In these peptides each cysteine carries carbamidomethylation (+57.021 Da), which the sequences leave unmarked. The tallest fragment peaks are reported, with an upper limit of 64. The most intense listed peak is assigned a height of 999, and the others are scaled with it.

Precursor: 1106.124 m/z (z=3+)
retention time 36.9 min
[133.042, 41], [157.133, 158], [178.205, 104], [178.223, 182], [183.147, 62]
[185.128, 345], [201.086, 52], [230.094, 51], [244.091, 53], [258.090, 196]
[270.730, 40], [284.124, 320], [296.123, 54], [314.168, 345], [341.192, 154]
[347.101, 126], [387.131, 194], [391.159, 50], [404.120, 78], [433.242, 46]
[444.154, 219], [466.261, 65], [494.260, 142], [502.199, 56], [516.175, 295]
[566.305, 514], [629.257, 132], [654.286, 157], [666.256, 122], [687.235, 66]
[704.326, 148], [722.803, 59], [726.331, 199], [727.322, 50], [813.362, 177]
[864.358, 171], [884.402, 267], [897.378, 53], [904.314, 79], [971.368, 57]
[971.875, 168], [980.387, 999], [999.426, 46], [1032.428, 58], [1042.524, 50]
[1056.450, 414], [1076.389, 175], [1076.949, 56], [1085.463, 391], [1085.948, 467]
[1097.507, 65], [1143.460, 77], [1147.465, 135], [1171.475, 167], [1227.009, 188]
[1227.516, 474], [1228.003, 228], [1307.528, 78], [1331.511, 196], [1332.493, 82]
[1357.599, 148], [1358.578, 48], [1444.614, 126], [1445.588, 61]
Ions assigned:
y3	341.19
y5	566.31
y6	726.33
y7	813.36
y8	884.40
y9	999.43
y10	1056.45
y11	1171.48
y12	1331.51
y12^2	666.26
y13	1444.61
y13^2	722.80
y17^2	980.39
y19^2	1085.46
y22^2	1227.01
b2	185.13
b3	314.17
b7	704.33
b8	864.36
b10	1032.43
b11	1147.47
b13	1357.60
y17-H2O^2	971.37
y17-NH3^2	971.88
y19-NH3^2	1076.95
a2	157.13
internal-AE	201.09
internal-CP-CO	230.09
internal-GGE	244.09
internal-CP	258.09
internal-PAD	284.12
internal-GEC	347.10
internal-ECP	387.13
internal-EFGG	391.16
internal-GGEC	404.12
internal-GECP	444.15
internal-PADPL	494.26
internal-PCEE	516.18
internal-PCEEL	629.26
immonium C(cam)	133.04
y6+i	727.32
y19^2+i	1085.95
y22^2+i	1227.52
y22^2+2i	1228.00
y12+i	1332.49
Candidates, best first: {"LAEFGGECPADPLPCEELCDGDASCPQGHK": "very strong"}
Formula: C136H206N38O51S4
Bond coverage: 17 of 29
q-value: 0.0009
Order not shown by the fragments: L1-A2, F4-E7, P9-A10, P12-L13, P14-E17, P26-Q27, G28-K30

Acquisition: Experimental condition: run type: standard; material: synthetic tryptic peptide pool. Instrument: Orbitrap Fusion ETD (fragmentation by HCD). Origin: chemical peptide synthesis.